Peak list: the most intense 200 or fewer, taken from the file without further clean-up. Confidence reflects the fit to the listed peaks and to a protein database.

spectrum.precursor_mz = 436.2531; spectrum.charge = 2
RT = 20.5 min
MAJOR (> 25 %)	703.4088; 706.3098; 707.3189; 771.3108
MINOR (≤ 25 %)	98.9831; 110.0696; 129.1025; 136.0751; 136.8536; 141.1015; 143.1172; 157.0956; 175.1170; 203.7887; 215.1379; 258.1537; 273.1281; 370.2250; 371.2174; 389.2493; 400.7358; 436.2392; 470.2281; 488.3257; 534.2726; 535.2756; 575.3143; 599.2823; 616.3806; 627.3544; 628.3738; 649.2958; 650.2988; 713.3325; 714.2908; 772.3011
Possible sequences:
  APSGAVTIR - 0.99
Modifications: none
Molecular formula: C37H66N12O12
Monoisotopic mass: 870.4923 Da
Error: -0.8 ppm
Share of listed intensity explained: 28%
Cleavages seen: 6 of 8
Protein match: F-box-like/WD repeat-containing protein ebi (ebi, Q95RJ9)
Protein positions: 286-294
Neutral mass: 870.492 Da
Identified fragments: 141.1015 [a2], 175.1170 [y1], 389.2493 [y3], 400.7358 [y8 2+], 488.3257 [y4], 616.3806 [y6], 703.4088 [y7]

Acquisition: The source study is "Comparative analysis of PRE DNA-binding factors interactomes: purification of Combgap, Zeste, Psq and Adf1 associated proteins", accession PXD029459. The sample was sourced from Drosophila melanogaster. Experimental condition: strain: S2 cells; material: nuclear extract; extract: immunoprecipitation eluate. Digestion of the proteins employed trypsin. Instrument used: Orbitrap Fusion Lumos.